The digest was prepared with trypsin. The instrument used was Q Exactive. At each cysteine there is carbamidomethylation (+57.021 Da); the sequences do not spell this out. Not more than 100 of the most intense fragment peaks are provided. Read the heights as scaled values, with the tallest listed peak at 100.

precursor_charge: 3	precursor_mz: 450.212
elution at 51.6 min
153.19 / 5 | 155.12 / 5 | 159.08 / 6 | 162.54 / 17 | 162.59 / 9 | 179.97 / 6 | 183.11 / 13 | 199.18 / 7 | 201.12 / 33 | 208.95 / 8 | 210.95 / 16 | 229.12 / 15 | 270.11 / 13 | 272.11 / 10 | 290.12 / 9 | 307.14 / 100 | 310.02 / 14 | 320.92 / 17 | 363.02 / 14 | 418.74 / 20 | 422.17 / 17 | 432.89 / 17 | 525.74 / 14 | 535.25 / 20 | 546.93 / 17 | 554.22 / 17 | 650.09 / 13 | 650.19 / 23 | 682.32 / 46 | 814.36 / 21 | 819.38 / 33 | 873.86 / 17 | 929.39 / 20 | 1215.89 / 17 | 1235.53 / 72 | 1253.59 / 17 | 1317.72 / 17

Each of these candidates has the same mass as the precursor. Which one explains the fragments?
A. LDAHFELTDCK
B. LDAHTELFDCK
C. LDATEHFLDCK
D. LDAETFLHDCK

Option C. Matched fragment ions of the b and y series: 4 for A, 5 for B, 8 for C and 5 for D.

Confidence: confident
Fragment matches: [(201.12, "a2"), (229.12, "b2"), (290.12, "y2-NH3"), (307.14, "y2"), (422.17, "y3"), (535.25, "y4"), (682.32, "y5"), (814.36, "b7"), (819.38, "y6"), (1235.53, "y10")]